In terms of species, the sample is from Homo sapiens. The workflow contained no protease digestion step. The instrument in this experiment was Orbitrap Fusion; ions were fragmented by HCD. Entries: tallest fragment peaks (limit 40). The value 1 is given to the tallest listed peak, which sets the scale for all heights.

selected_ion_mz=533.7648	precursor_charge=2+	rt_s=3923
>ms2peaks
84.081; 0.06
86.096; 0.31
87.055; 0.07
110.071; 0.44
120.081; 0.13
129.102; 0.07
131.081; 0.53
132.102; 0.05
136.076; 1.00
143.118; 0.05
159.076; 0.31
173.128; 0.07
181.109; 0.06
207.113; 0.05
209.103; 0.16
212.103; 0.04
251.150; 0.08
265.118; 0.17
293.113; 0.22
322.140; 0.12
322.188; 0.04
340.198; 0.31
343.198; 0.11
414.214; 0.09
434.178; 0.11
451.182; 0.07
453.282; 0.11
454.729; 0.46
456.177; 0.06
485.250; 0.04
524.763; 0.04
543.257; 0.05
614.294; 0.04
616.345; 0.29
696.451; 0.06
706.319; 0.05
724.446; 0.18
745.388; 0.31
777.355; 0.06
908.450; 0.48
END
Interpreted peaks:
y1 +L 132.10
y3 +HA 340.20
y4 +I 453.28
y5 +Y 616.35
y6 +E 745.39
y7 +Y 908.45
y7^2+ 454.73
b2 +SA 159.08
b3 +Y 322.14
b4 +E 451.18
y3-H2O 322.19
a2 131.08
prec-H2O^2+ 524.76
int. HA-CO 181.11
int. HA 209.10
int. IH 251.15
int. YE-CO 265.12
int. YE 293.11
int. YIH 414.21
int. YEY 456.18
int. YIHA 485.25
int. EYIH 543.26
Imm-L/I 86.10
Imm-H 110.07
Imm-Y 136.08
ID: SAYEYIHAL
Est. probability: 99%
PTMs: none | Theoretical neutral mass: 1065.5131 Da | Precursor error: +1.8 ppm | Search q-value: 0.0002 | From protein: Hypoxia-inducible factor 3-alpha (HIF3A, Q9Y2N7) | Order taken from the database: S1-A2, H7-A8